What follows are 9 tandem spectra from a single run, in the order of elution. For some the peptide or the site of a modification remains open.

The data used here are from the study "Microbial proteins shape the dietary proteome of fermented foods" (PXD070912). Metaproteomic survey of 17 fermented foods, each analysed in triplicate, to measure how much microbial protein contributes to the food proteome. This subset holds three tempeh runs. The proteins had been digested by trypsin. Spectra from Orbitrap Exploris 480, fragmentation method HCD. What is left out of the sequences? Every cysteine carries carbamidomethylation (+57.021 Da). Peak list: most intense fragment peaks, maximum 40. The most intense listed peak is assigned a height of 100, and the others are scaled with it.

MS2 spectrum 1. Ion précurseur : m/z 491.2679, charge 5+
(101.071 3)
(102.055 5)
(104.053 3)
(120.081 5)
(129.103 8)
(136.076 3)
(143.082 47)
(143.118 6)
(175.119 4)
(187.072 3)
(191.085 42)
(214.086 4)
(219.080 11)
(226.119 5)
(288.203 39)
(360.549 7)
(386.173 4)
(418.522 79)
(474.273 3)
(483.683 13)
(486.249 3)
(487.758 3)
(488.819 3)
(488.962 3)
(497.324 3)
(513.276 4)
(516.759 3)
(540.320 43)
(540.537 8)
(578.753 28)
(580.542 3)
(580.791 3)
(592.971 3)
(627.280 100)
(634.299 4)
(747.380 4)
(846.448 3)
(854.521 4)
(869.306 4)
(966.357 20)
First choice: AVSHPPASVGEQNVPQAGTKPKPR, probable
Neutral mass: 2451.303 Da; Specificity: one end was not made by the enzyme
Interpreted peaks: immonium Q (101.071), immonium E (102.055), a2 (143.118), y1 (175.119), y10^3+ (360.549), y13^3+ (474.273), y4 (497.324), b11^2+ (516.759), y10^2+ (540.320), b12^2+ (580.791), b8 (747.380), b9 (846.448), y8 (854.521)

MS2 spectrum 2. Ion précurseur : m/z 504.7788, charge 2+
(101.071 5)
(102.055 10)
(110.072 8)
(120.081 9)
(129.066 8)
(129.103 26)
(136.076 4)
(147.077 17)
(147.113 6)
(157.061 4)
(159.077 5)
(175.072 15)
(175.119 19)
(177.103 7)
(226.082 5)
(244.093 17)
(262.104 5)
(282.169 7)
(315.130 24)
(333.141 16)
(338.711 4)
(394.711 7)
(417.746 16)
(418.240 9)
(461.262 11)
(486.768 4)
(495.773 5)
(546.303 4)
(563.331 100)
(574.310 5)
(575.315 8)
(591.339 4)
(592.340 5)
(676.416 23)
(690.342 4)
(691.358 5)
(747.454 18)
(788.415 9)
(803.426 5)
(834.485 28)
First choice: SSSALPYKR, confident
Neutral mass: 1007.543 Da; Specificity: one end was not made by the enzyme
Interpreted peaks: immonium Y (136.076), a2 (147.077), b2-18 (157.061), SA internal (159.077), b2 (175.072), y1 (175.119), b3-18 (244.093), b3 (262.104), y4^2+ (282.169), b4-18 (315.130), b4 (333.141), y5^2+ (338.711), y7^2+ (417.746), y8^2+ (461.262), precursor-18^2+ (495.773), y4-17 (546.303), y4 (563.331), y5 (676.416), y6 (747.454), y7 (834.485)

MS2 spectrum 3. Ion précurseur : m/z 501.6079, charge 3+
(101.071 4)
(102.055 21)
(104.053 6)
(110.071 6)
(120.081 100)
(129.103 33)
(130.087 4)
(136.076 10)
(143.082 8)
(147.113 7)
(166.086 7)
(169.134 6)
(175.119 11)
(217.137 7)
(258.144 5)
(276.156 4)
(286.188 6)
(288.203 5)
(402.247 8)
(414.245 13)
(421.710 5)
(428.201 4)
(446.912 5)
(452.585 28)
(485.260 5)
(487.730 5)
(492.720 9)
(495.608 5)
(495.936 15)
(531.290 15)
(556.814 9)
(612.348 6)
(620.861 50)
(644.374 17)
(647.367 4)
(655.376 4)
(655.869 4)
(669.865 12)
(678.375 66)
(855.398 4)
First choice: FN[Deamidated]KRSPQLENLR, confident
Neutral mass: 1501.802 Da
Interpreted peaks: immonium Q (101.071), immonium E (102.055), immonium F (120.081), y1 (175.119), y2 (288.203), y3 (402.247), y10^3+ (414.245), b7-17^2+ (421.710), y11^3+ (452.585), precursor-18^3+ (495.608), precursor-17^3+ (495.936), y4 (531.290), y9^2+ (556.814), y10-17^2+ (612.348), y10^2+ (620.861), y5 (644.374), y11-17^2+ (669.865), y11^2+ (678.375)

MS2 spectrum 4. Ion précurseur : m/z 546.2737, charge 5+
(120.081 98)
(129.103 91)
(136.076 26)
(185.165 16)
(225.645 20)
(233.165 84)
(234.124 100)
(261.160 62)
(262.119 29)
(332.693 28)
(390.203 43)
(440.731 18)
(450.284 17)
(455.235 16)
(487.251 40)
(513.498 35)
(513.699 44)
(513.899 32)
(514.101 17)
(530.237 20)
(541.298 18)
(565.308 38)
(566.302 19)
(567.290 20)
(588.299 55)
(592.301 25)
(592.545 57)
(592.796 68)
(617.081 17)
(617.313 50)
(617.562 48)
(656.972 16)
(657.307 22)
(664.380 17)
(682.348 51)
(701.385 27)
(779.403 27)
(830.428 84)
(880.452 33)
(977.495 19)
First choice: NFVSEKVN[Deamidated]DMAKPEASVTDVDFKR, possible / NFVSEKVNDMAKPEASVTDVDFKR at M+1, unlikely
Either deamidation, or the instrument picked a heavier isotope.
Neutral mass: 2726.332 Da
Interpreted peaks, assuming the first: immonium F (120.081), y3^2+ (225.645), a2 (234.124), b2 (262.119), y5^2+ (332.693), y6^2+ (390.203), y7^2+ (440.731), y3 (450.284), y12^3+ (455.235), y4 (565.308), y5 (664.380), y12^2+ (682.348), y6 (779.403), y7 (880.452)

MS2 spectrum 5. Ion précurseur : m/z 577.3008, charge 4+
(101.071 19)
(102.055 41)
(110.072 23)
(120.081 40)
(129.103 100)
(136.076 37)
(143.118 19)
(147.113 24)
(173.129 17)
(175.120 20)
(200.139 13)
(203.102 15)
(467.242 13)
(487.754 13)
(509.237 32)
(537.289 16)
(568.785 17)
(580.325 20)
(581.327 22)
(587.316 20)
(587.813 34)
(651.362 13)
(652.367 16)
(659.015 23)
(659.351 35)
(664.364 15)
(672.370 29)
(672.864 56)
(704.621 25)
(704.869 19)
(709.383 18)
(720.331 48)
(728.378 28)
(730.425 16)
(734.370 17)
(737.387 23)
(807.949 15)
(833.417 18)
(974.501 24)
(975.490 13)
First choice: EHLEPNLEGLTVDEAIQN[Deamidated]KR, possible / EHLEPNLEGLTVDEAIQ[Deamidated]NKR, unlikely
Localization is not certain.
Neutral mass: 2305.174 Da
Interpreted peaks, assuming the first: immonium Q (101.071), a1 (102.055), immonium H (110.072), y1 (175.120), y8^2+ (487.754), b4 (509.237), y9^2+ (537.289), y10^2+ (587.813), y12-17^2+ (664.364), y12^2+ (672.864), b6 (720.331), y13-18^2+ (728.378), y6 (730.425), y13^2+ (737.387), b7 (833.417), y8 (974.501)

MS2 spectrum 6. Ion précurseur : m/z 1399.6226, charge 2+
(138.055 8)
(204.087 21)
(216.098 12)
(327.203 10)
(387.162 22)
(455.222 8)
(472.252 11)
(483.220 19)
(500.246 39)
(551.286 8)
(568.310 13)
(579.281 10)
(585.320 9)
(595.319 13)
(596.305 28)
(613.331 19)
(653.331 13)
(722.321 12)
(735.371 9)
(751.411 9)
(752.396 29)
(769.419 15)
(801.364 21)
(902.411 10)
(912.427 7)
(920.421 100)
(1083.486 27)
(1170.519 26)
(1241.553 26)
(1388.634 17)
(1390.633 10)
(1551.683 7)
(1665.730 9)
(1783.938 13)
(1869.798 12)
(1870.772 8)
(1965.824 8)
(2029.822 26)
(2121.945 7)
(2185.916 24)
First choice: NTGNLLGVCGM[Oxidation]NYFASYPTKEESET, confident
Neutral mass: 2797.231 Da; Specificity: one end was not made by the enzyme
Interpreted peaks: b2 (216.098), PTK internal (327.203), b4 (387.162), a5 (472.252), b5-17 (483.220), b5 (500.246), b6-18 (595.319), b6-17 (596.305), b6 (613.331), b7-17 (653.331), y6 (722.321), b8-18 (751.411), b8-17 (752.396), b8 (769.419), y8-18 (902.411), b9-17 (912.427), y8 (920.421), y9 (1083.486), y10 (1170.519), y11 (1241.553), y12 (1388.634), y13 (1551.683), y14 (1665.730), y16 (1869.798), y17-64 (1965.824), y17 (2029.822), y19 (2185.916)

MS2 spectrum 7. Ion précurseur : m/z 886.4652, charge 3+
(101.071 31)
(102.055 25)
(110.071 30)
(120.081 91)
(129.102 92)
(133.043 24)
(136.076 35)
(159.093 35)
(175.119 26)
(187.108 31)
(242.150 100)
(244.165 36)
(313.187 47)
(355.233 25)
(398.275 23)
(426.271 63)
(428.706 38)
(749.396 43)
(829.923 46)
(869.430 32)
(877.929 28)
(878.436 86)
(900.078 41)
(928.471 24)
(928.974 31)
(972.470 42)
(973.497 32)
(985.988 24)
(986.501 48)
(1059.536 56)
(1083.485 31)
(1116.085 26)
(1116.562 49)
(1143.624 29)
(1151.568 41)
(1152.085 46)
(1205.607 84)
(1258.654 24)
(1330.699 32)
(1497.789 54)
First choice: GALIAIFDSGVDPAADGLQITSDGKPK at M+1, probable
Neutral mass: 2656.374 Da (M+1 peak)
Interpreted peaks: a2 (101.071), immonium F (120.081), y1-18 (129.102), b3 (242.150), y2 (244.165), b4 (355.233), a5 (398.275), b5 (426.271), y15^2+ (749.396), y19^2+ (928.471), y19^2+ isotope (928.974), y20^2+ (985.988), y11 (1143.624), y23^2+ (1151.568), y12 (1258.654), y15 (1497.789)

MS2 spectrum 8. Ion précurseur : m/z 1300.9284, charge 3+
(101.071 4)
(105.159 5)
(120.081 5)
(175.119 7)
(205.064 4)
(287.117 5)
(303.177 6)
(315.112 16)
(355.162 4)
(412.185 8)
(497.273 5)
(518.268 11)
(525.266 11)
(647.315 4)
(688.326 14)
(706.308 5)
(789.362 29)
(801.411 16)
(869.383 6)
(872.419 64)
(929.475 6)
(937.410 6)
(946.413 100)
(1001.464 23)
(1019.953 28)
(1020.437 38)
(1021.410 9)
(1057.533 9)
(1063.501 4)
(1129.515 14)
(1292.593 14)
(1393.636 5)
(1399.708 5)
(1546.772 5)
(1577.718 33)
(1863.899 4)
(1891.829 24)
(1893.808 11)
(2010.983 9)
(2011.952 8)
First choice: GPQEIYIQQGNGIFGM[Oxidation]IFPGCPSTYQEPQESQQR, confident
Neutral mass: 3899.763 Da; Specificity: one end was not made by the enzyme
Interpreted peaks: immonium Q (101.071), immonium F (120.081), y1 (175.119), GM[Oxidation] internal (205.064), y2 (303.177), PGC internal (315.112), PQE internal (355.162), b4 (412.185), a5 (497.273), y4 (518.268), b5 (525.266), y5 (647.315), b6 (688.326), PSTYQE internal (706.308), y13^2+ (789.362), b7 (801.411), y14^2+ (869.383), y7 (872.419), b8 (929.475), y16-18^2+ (937.410), y16^2+ (946.413), y8 (1001.464), y17^2+ (1019.953), b9 (1057.533), y9 (1129.515), y10 (1292.593), y11 (1393.636), y13 (1577.718), y16 (1891.829)

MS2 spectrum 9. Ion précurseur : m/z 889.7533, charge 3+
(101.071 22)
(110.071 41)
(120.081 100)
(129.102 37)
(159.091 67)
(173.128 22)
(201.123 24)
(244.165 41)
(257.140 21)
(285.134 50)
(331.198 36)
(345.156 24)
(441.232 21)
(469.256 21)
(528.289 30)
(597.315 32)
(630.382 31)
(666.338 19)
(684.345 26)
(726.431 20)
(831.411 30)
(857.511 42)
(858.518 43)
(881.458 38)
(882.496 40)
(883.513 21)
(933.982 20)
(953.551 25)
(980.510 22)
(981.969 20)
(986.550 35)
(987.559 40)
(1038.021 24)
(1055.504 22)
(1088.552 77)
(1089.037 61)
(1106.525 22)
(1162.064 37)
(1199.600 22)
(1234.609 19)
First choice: unassigned
Neutral mass: 2666.238 Da